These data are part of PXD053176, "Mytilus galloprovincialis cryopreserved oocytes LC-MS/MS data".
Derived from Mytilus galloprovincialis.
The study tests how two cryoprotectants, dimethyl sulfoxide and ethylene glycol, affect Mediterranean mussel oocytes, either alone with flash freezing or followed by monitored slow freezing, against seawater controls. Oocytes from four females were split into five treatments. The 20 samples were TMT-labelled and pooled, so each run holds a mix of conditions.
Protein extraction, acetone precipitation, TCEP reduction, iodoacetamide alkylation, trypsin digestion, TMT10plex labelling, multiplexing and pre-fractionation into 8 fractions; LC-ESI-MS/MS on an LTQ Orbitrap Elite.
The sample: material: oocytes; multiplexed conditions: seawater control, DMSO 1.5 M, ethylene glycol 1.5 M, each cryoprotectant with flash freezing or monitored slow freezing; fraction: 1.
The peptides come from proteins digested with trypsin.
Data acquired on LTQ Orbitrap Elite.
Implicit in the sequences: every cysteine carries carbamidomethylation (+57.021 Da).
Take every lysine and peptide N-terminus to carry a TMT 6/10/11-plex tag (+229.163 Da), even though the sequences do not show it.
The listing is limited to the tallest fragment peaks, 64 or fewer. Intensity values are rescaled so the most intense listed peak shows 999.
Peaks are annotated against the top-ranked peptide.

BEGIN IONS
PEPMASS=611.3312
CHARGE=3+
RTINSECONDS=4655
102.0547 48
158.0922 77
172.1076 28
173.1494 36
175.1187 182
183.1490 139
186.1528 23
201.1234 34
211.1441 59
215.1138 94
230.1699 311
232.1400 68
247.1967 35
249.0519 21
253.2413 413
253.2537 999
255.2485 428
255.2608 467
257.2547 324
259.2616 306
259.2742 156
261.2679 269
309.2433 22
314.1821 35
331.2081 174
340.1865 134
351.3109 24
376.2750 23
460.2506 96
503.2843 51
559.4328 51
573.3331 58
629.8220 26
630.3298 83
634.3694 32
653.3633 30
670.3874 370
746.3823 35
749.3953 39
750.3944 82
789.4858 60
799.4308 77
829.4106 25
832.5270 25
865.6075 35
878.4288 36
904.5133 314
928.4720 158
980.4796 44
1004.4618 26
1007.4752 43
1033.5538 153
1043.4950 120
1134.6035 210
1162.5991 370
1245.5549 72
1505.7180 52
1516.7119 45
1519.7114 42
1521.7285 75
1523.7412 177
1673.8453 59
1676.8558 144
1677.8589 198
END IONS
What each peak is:
175.1187 → y1 +R
232.1400 → y2 +G
331.2081 → y3 +V
460.2506 → y4 +E
573.3331 → y5 +I
670.3874 → y6 +P
799.4308 → y7 +E
928.4720 → y8 +E
1043.4950 → y9 +D
1245.5549 → y11 +SD
789.4858 → b3 +KSD
904.5133 → b4 +D
1033.5538 → b5 +E
1162.5991 → b6 +E
630.3298 → b7^2 +P
158.0922 → y1-NH3
215.1138 → y2-NH3
314.1821 → y3-NH3
653.3633 → y6-NH3
559.4328 → a1
1134.6035 → a6
340.1865 → int EPI
102.0547 → Imm-E
230.1699 → intact tag
Leading candidate: KSDDEEPIEVGR
Confidence in the match: confident, 99%
Modifications: only the fixed ones; Theoretical neutral mass: 1830.9729 Da; Explained intensity: 40%; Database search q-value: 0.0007; Source protein: cAMP-dependent protein kinase regulator (MGAL_10B005773, A0A8B6DWN7); Stretches of unproven order: S2-D3